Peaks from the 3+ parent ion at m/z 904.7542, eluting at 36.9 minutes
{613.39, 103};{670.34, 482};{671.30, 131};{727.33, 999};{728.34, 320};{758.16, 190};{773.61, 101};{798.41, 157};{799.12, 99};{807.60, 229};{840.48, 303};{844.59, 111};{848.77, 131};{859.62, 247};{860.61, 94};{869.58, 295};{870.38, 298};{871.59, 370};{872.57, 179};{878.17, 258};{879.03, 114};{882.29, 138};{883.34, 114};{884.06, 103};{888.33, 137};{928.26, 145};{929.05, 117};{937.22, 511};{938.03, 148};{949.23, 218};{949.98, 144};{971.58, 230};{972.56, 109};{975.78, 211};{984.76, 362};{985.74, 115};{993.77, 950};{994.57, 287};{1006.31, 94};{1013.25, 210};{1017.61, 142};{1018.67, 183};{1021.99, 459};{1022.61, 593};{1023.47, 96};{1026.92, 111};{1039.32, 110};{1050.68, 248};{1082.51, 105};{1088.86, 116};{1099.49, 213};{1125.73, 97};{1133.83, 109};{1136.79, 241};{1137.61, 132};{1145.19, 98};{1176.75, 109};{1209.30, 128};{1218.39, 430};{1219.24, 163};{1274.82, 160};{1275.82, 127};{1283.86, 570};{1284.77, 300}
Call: LLC(+57.02)TDAAMHVTTEAVQMLGGN(+0.98)GYMK
Probability: 90%
Elemental formula: C114H186N30O38S4
Precursor mass error: -0.7 ppm
Share of listed intensity explained: 52%
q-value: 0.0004
Measured neutral mass: 2711.241 Da
Peaks accounted for: 613.39 y5, 670.34 y6, 671.30 y6 iso1, 727.33 y7, 728.34 y7 iso1, 758.16 b14++, 807.60 b15++, 840.48 y8, 871.59 b16++, 937.22 b17++, 971.58 y9, 972.56 y9 iso1, 984.76 y18++, 993.77 b18++, 1021.99 b19++, 1050.68 b20++, 1082.51 y10-NH3, 1099.49 y10, 1136.79 b22++, 1218.39 b23++, 1283.86 b24++

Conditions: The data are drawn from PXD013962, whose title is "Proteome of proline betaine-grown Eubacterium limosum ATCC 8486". Derived from Eubacterium limosum. The proteins had been digested by trypsin. Measured on Orbitrap Fusion. Expect fragment mass errors of up to 0.5 m/z.